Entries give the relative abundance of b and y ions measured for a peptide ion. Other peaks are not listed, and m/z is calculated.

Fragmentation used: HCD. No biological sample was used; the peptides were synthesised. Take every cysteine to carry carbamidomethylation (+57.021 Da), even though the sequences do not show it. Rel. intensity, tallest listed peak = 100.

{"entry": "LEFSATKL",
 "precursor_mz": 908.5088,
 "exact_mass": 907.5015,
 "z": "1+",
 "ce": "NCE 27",
 "mzs": [243.134,260.197,361.245,390.202,432.282,477.234,519.314,548.271,649.319,666.382,777.414,795.425],
 "intensities": [56,69,100,40,40,19,71,53,81,99,80,48],
 "label": ["b2","y2","y3","b3","y4","b4","y5","b5","b6","y6","b7","y7"]}

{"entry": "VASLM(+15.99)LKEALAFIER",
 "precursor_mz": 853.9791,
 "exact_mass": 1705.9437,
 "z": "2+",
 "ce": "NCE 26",
 "mzs": [171.113,175.119,258.145,304.162,371.229,417.246,518.264,564.314,631.348,635.351,668.868,725.410,748.435,759.443,768.926,804.445,819.472,888.486,948.515,959.523,1072.607,1076.610,1143.644,1189.694,1290.713,1336.729,1532.839,1536.845],
 "intensities": [8,39,18,11,6,12,29,31,24,36,31,36,29,19,93,37,44,22,100,17,20,63,11,39,9,25,13,8],
 "label": ["b2","y1","b3","y2","b4","y3","b5","y4","b6","y5","y11 2+","y12 2+","y6","b7","y13 2+","y14 2+","y7","b8","y8","b9","b10","y9","b11","y10","b12","y11","b14","y13"]}

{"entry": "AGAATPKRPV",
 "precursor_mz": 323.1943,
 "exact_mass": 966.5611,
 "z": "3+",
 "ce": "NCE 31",
 "mzs": [129.066,200.103,215.139,298.698,349.221,371.240,420.259,448.769,499.335,596.388,697.436,768.473],
 "intensities": [26,27,5,43,13,6,10,26,6,100,14,12],
 "label": ["b2","b3","y2","y5 2+","y6 2+","y3","y8 2+","y9 2+","y4","y5","y6","y7"]}

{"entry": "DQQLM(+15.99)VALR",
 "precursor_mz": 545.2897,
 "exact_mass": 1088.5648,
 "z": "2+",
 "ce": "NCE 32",
 "mzs": [175.119,244.093,288.203,303.176,359.240,359.718,372.151,423.747,458.309,485.235,605.344,632.271,718.428,731.339,846.487],
 "intensities": [36,100,27,5,58,5,57,3,58,12,86,5,83,1,88],
 "label": ["y1","b2","y2","y5 2+","y3","y6 2+","b3","y7 2+","y4","b4","y5","b5","y6","b6","y7"]}

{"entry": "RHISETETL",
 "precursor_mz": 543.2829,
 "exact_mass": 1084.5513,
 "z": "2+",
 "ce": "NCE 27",
 "mzs": [132.102,233.150,294.167,362.690,407.251,427.212,477.736,494.283,623.326,724.374,853.416,954.464],
 "intensities": [17,69,9,13,20,34,36,9,21,22,100,20],
 "label": ["y1","y2","b2","b6 2+","b3","b7 2+","b8 2+","b4","b5","b6","b7","b8"]}

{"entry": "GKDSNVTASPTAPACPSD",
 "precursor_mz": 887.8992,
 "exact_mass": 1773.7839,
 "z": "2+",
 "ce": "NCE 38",
 "mzs": [134.045,186.124,221.077,318.130,388.183,478.160,502.226,565.278,601.294,646.250,702.342,717.287,773.379,860.411,915.388,957.464,1058.511,1129.548,1297.638,1457.669],
 "intensities": [2,14,23,100,7,31,5,1,12,23,4,4,7,10,3,2,2,7,2,1],
 "label": ["y1","b2","y2","y3","b4","y4","b5","b12 2+","b6","y6","b7","y7","b8","b9","y9","b10","b11","b12","b14","b15"]}

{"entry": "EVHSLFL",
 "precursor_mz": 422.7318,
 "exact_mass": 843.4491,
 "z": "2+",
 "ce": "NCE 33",
 "mzs": [132.102,279.170,366.177,453.209,566.293,713.362],
 "intensities": [100,15,44,57,33,11],
 "label": ["y1","y2","b3","b4","b5","b6"]}

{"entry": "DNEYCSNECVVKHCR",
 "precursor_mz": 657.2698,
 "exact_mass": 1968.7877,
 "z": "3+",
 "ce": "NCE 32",
 "mzs": [175.119,230.077,335.150,350.190,359.120,472.209,479.739,522.183,544.260,600.303,601.282,644.798,699.372,724.813,798.440,806.345,870.866,958.471,1087.514,1201.557,1288.589],
 "intensities": [14,51,17,2,35,45,7,2,7,35,22,65,24,100,10,63,19,14,5,3,4],
 "label": ["y1","b2","y2","y5 2+","b3","y3","y7 2+","b4","y8 2+","y4","y9 2+","y10 2+","y5","y11 2+","y6","y12 2+","y13 2+","y7","y8","y9","y10"]}

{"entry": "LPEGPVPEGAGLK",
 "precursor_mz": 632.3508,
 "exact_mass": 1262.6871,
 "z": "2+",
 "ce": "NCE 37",
 "mzs": [147.113,211.144,260.197,317.218,336.190,340.187,388.255,397.208,434.250,445.277,574.320,575.809,593.329,671.372,770.441,867.493,876.446,924.515,1004.505,1053.557,1150.610],
 "intensities": [8,15,2,6,4,5,4,4,1,17,3,20,4,100,5,15,1,44,2,18,4],
 "label": ["y1","b2","y2","y3","y7 2+","b3","y4","b4","y9 2+","y5","y6","y12 2+","b6","y7","y8","y9","b9","y10","b11","y11","y12"]}

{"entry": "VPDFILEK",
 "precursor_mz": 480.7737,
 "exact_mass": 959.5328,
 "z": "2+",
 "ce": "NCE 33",
 "mzs": [147.113,197.128,276.155,312.155,389.239,431.239,459.224,502.324,572.308,649.392,764.419,861.472],
 "intensities": [20,3,13,2,23,100,2,10,2,29,55,41],
 "label": ["y1","b2","y2","b3","y3","y7 2+","b4","y4","b5","y5","y6","y7"]}

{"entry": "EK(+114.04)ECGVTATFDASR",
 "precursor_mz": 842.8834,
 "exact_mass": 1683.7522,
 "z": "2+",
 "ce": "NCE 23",
 "mzs": [262.151,333.188,372.188,448.215,501.230,595.283,661.261,696.331,767.368,778.362,817.351,868.416,967.484,989.436,1024.506,1090.483,1184.536,1237.552,1313.579],
 "intensities": [6,14,31,15,24,12,11,40,32,16,23,100,10,14,42,9,48,9,69],
 "label": ["y2","y3","b2","y4","b3","y5","b4","y6","y7","y13 2+","b6","y8","y9","b8","y10","b9","y11","b10","y12"]}

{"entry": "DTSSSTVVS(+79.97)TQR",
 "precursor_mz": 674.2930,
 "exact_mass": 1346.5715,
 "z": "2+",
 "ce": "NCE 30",
 "mzs": [175.119,217.082,303.178,304.114,391.146,404.225,571.224,616.780,670.292,769.360,870.408,957.440,1044.472],
 "intensities": [22,80,25,20,15,23,100,47,69,64,65,74,47],
 "label": ["y1","b2","y2","b3","b4","y3","y4","y11 2+","y5","y6","y7","y8","y9"]}

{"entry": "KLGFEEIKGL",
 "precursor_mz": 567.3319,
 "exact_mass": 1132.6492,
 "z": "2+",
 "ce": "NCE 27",
 "mzs": [132.102,189.123,242.186,299.208,317.218,430.302,446.276,473.274,501.785,503.284,575.319,688.388,704.361,817.445,835.456,892.477,945.540,1005.562],
 "intensities": [6,32,23,5,41,18,6,9,35,2,9,11,30,100,8,53,30,33],
 "label": ["y1","y2","b2","b3","y3","y4","b4","b8 2+","b9 2+","y9 2+","b5","y6","b6","b7","y7","y8","b8","y9"]}

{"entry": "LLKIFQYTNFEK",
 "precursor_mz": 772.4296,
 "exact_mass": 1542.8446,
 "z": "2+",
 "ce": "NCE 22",
 "mzs": [147.113,227.175,276.155,355.270,423.224,468.354,537.267,615.423,638.314,659.346,699.377,715.888,743.481,801.378,906.545,929.436,1007.592,1076.505,1121.635,1189.589,1268.704,1317.684,1397.746],
 "intensities": [8,10,6,21,4,52,8,14,12,100,4,15,12,20,10,22,5,67,3,48,2,8,8],
 "label": ["y1","b2","y2","b3","y3","b4","y4","b5","y5","y10 2+","b11 2+","y11 2+","b6","y6","b7","y7","b8","y8","b9","y9","b10","y10","b11"]}